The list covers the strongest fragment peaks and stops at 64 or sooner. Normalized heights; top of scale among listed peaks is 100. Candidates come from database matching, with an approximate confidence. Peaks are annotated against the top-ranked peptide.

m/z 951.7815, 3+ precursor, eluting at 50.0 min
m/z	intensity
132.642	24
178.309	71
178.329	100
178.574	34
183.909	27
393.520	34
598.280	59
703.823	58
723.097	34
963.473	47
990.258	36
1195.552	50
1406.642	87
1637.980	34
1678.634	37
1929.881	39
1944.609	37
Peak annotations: 1195.552 [y12] | 598.280 [y12^2+] | 1406.642 [y14] | 703.823 [y14^2+] | 963.473 [b10]
Rank 1: TPYHPGAAPAPGAGTTPNPYANAAGFDGGR
Certainty: 60%
Alternatives: none close
Neutral mass: 2852.323 Da

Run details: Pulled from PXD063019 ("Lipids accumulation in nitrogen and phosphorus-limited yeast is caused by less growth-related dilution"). Species listed for the study: Yarrowia lipolytica and Rhodotorula toruloides. The sample: strain: IFO0880; material: cells; method: label-free data-dependent acquisition, Orbitrap Fusion Lumos. Digestion was done with trypsin. Fragmentation: HCD.